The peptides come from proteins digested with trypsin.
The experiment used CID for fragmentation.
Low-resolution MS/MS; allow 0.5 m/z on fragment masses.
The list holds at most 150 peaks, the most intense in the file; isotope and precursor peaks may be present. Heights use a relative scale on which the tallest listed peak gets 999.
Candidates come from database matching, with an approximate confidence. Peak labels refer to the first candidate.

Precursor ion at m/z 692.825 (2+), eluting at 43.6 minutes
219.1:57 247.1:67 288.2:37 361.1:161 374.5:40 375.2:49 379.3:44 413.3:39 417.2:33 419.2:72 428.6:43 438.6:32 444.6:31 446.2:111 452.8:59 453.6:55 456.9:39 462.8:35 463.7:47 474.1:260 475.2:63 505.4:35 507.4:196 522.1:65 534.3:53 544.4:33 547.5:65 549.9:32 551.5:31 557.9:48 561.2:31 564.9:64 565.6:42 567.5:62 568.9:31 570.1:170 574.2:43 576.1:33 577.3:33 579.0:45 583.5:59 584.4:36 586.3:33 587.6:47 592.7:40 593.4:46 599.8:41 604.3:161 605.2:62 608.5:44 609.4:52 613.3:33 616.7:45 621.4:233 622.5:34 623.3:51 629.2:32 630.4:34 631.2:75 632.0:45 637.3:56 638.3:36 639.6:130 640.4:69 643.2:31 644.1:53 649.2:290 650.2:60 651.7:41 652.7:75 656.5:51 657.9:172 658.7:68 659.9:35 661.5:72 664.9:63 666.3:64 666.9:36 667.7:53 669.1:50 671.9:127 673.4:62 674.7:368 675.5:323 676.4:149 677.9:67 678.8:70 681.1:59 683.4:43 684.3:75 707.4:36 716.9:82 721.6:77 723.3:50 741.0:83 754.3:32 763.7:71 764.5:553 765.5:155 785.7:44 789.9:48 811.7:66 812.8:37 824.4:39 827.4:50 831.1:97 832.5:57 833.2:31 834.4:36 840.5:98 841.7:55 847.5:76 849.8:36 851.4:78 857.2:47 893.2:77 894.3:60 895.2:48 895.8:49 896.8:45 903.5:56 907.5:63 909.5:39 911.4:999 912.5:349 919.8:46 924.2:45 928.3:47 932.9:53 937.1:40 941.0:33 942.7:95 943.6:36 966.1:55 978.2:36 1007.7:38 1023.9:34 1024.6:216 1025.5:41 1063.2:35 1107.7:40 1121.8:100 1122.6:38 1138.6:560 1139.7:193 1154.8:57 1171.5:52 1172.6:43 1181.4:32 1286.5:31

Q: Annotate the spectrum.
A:
- y4, 419.2
- y5 +D, 534.3
- y6 +D, 649.2
- y7 +D, 764.5
- y8 +F, 911.4
- y9 +L, 1024.6
- y10 +N, 1138.6
- y10²⁺, 570.1
- b2 +VF, 247.1
- b3 +N, 361.1
- b4 +L, 474.1
- b5 +F, 621.4
- b7 +DD, 851.4
- b5-NH3, 604.3
- b7-NH3, 834.4
- a4, 446.2
- a5, 593.4
- b4 13C, 475.2
- b5-NH3 13C, 605.2
- b5 13C, 622.5
- y6 13C, 650.2
- y7 13C, 765.5
- y8 13C, 912.5
- y9 13C, 1025.5
- y10 13C, 1139.7

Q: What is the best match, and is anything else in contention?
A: VFNLFDDDNTGK (confident, 99%)

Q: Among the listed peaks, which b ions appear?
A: b2, b3, b4, b5 and b7.

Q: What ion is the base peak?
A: The annotation at m/z 911.4 is y8, which stands for the last 8 residues (FDDDNTGK), charge 1+.

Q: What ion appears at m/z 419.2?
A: The signal at m/z 419.2 is annotated y4: the last 4 residues (NTGK), charge 1+.